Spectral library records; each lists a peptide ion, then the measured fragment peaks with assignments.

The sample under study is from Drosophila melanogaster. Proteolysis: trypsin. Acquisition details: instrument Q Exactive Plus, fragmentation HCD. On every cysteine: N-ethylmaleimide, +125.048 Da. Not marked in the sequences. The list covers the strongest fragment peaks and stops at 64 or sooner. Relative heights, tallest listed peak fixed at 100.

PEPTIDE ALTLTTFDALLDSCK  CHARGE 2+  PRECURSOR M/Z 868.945
{120.081, 77%} "Imm-F"
{129.102, 64%} "y1-H2O"
{130.086, 26%} "y1-NH3"
{136.076, 44%}
{147.113, 46%} "y1"
{157.134, 36%} "a2"
{159.092, 36%}
{169.134, 20%}
{174.055, 19%}
{175.119, 52%}
{183.149, 30%}
{185.129, 57%} "b2"
{187.144, 62%}
{197.129, 28%}
{201.124, 19%}
{211.144, 27%}
{215.139, 70%}
{228.134, 21%}
{241.134, 18%}
{242.150, 18%}
{244.166, 19%}
{254.151, 21%}
{258.160, 61%}
{268.166, 50%} "b3-H2O"
{286.119, 20%}
{286.155, 23%}
{286.176, 40%} "b3"
{298.176, 17%}
{304.114, 18%}
{304.130, 38%}
{367.235, 18%}
{381.250, 24%} "b4-H2O"
{393.249, 26%}
{461.246, 35%}
{506.335, 20%}
{522.303, 18%}
{577.228, 21%} "y4"
{645.369, 34%}
{650.361, 19%}
{690.311, 25%} "y5"
{727.383, 21%}
{758.453, 26%}
{763.447, 21%}
{790.482, 26%}
{871.537, 33%}
{874.436, 25%} "y7"
{876.491, 18%}
{892.489, 25%}
{989.463, 23%} "y8"
{993.537, 66%}
{1000.579, 63%}
{1106.624, 37%}
{1113.667, 20%}
{1118.659, 18%}
{1119.670, 20%}
{1136.532, 36%} "y9"
{1189.669, 20%}
{1207.671, 55%}
{1237.575, 52%} "y10"
{1335.727, 51%}
{1338.625, 57%} "y11"
{1339.763, 40%}
{1396.774, 21%}
{1453.802, 100%}
Confidence: 99%